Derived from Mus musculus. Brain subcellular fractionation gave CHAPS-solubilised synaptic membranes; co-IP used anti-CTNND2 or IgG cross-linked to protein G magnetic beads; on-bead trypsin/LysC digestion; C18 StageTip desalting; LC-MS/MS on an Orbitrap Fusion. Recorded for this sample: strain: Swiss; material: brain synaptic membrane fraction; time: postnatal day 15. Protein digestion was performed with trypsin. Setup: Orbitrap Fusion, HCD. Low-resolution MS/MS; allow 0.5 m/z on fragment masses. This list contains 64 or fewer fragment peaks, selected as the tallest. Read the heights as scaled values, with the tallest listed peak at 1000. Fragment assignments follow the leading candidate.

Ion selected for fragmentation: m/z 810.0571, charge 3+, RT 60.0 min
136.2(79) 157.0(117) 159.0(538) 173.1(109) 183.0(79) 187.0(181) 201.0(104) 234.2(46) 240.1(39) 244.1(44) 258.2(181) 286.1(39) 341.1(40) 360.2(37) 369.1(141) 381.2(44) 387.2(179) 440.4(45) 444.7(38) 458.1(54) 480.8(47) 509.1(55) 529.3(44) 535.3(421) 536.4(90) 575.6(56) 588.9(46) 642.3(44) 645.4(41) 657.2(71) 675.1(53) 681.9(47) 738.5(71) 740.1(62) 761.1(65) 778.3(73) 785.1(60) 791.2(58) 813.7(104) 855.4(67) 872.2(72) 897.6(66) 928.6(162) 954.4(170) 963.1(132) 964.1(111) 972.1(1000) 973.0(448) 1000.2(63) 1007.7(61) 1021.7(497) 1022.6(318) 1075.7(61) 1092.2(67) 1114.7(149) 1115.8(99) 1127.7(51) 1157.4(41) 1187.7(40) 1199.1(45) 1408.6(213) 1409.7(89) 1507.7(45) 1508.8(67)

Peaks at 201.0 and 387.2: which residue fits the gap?
With a residue mass of 186.1, tryptophan (W) matches the gap of 186.2.

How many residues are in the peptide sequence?
Length: 20 residues.

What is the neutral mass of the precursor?
2427.149 Da, obtained as 3 × (m/z − 1.00728).

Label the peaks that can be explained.
234.2 [y2]; 381.2 [y3]; 535.3 [y5]; 778.3 [y7]; 588.9 [y10²⁺]; 681.9 [y11²⁺]; 813.7 [y13²⁺]; 928.6 [y15²⁺]; 972.1 [y16²⁺]; 1021.7 [y17²⁺]; 1114.7 [y18²⁺]; 201.0 [b2]; 387.2 [b3]; 963.1 [y16-H2O²⁺]; 183.0 [b2-H2O]; 369.1 [b3-H2O]; 173.1 [a2]; 136.2 [immonium Y]; 159.0 [immonium W]; 536.4 [y5 iso1]

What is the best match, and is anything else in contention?
  EAWVSNDTYWELRKDPGFSK (0.99)

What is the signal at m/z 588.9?
The m/z 588.9 peak is y10²⁺, meaning the last 10 residues (ELRKDPGFSK), charge 2+.

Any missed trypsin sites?
The sequence shows 2: after R13 and K14.

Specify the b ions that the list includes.
b2 and b3.

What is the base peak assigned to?
Peak m/z 972.1 -> y16²⁺: the last 16 residues (SNDTYWELRKDPGFSK), charge 2+.